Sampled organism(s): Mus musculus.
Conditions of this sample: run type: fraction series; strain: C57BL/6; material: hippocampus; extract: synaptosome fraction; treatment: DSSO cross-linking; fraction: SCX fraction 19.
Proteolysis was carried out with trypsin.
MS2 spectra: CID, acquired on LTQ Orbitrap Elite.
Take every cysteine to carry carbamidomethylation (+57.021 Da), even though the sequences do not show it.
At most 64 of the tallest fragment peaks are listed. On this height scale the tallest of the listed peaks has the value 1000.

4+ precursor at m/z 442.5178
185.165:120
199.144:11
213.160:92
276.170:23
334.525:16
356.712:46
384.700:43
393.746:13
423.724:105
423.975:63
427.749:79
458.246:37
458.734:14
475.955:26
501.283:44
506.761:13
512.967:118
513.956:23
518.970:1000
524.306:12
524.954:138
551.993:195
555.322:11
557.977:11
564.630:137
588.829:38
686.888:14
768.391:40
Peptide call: LVEQLRIEAGIERIK
Match probability: 90%
Mods: none | Elemental formula: C78H139N23O23 | Precursor mass error: +0.4 ppm | Share of listed intensity explained: 59% | Bonds covered: 5 of 14 | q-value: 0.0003 | Source protein: Guanine nucleotide-binding protein G(I)/G(S)/G(O) subunit gamma-7 (Gng7, Q61016) | Position in protein: 13-27 | Precursor neutral mass: 1766.042 Da
Ions assigned:
ion	m/z
a2	185.165
b2	213.160
y7^2+	393.746
y12^3+	475.955
y13^3+	518.970
y14^3+	551.993
b10^2+	555.322